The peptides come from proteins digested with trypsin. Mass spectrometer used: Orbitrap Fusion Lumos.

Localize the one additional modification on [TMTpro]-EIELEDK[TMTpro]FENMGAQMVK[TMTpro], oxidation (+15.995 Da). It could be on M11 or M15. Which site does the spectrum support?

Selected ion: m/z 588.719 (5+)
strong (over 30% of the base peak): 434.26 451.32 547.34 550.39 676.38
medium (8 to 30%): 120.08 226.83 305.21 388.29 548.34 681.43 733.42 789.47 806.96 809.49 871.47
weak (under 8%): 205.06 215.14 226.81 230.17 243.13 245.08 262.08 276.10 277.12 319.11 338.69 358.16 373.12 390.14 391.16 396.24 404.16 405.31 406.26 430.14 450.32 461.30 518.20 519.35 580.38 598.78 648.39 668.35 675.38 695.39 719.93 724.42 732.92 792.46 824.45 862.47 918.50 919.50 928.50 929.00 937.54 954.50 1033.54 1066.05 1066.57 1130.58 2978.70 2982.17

The ions y3 at 681.43, y4 at 809.49 and y6 at 937.54 fit M11 and not M15. The modification resides on M11; written in full, [TMTpro]-EIELEDK[TMTpro]FENM[Oxidation]GAQMVK[TMTpro].

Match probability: 99%
Matched peaks: 451.32 = y1; 676.38 = b3; 550.39 = y2; 434.26 = b1; 547.34 = b2; 733.42 = b7^2; 681.43 = y3; 305.21 = tag ion; 789.47 = b4; 548.34 = int DK[TMTpro]; 806.96 = b8^2; 809.49 = y4; 871.47 = b9^2; 120.08 = imm F; 824.45 = int EDK[TMTpro]F; 262.08 = int NM[Oxidation]; 724.42 = b7-H2O^2; 1033.54 = b6; 792.46 = y4-NH3; 243.13 = int IE; 937.54 = y6; 862.47 = b9-H2O^2; 648.39 = a3; 358.16 = int LED; 319.11 = int NM[Oxidation]G; 215.14 = int IE-CO; 205.06 = int M[Oxidation]G; 391.16 = int FEN; 277.12 = int FE; 406.26 = a1; 245.08 = int ED; 580.38 = int K[TMTpro]F; 929.00 = b10^2 M+1; 519.35 = a2; 276.10 = int M[Oxidation]GA; 390.14 = int NM[Oxidation]GA; 918.50 = b5; 404.16 = int M[Oxidation]GAQ; 1066.05 = b13^2; 928.50 = b10^2